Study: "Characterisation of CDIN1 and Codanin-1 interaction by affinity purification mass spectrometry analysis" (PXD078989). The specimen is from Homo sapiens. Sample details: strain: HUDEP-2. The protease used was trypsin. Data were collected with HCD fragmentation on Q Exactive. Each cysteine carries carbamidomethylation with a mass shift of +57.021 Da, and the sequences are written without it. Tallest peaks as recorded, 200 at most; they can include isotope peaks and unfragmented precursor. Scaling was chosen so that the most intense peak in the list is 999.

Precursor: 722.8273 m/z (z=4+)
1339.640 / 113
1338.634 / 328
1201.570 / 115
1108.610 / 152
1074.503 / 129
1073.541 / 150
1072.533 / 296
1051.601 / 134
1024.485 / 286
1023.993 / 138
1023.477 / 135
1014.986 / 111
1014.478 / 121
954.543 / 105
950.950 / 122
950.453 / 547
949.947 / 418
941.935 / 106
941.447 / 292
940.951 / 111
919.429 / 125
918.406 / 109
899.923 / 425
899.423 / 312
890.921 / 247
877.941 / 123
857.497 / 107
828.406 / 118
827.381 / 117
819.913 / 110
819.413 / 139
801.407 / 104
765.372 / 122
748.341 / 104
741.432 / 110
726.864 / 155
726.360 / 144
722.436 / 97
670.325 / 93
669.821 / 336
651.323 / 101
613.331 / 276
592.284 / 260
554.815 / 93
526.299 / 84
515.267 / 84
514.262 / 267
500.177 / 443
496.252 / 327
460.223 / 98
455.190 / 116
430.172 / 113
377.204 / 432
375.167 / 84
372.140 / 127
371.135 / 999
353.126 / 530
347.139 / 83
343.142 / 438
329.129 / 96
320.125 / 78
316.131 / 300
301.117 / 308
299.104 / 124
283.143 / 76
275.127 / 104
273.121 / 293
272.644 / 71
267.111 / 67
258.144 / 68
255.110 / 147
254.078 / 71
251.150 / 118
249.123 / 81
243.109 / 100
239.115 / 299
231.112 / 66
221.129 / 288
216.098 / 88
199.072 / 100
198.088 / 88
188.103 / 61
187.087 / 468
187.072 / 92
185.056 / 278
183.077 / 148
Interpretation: SN[Ammonia-loss]WEAGNTFTCSVLHEGLHNHHTEK
Match probability: 70%
Competing matches: -
Measured neutral mass: 2887.280 Da
Fragment ions: y3 = 377.204, y4 = 514.262, y5 = 651.323, y6 = 765.372, y9 = 1072.533, y10 = 1201.570, y11 = 1338.634, y11++ = 669.821, y12++ = 726.360, y14++ = 819.413, y15++ = 899.423, y16++ = 949.947, y17++ = 1023.477, b2 = 185.056, b3 = 371.135, b4 = 500.177, y2-H2O = 258.144, y4-H2O = 496.252, y4-NH3++ = 249.123, y6-NH3 = 748.341, y10-H2O++ = 592.284, y15-NH3++ = 890.921, y16-H2O++ = 940.951, y16-NH3++ = 941.447, y17-H2O++ = 1014.478, b3-H2O = 353.126, a3 = 343.142, internal EG = 187.072, internal NT-CO = 188.103, internal NT-H2O = 198.088, internal NT = 216.098, internal HT = 239.115, internal AGN = 243.109, internal LH = 251.150, internal GNT-H2O = 255.110, internal HE = 267.111, internal GNT = 273.121, internal HH = 275.127, internal WE = 316.131, internal CSV-H2O = 329.129, internal CSV = 347.139, internal CSVL = 460.223, b3 isotope = 372.140, y4 isotope = 515.267, y11++ isotope = 670.325, y12++ isotope = 726.864, y14++ isotope = 819.913, y15++ isotope = 899.923, y16++ isotope = 950.453, y16++ 2nd isotope = 950.950, y17-H2O++ isotope = 1014.986, y9 isotope = 1073.541, y11 isotope = 1339.640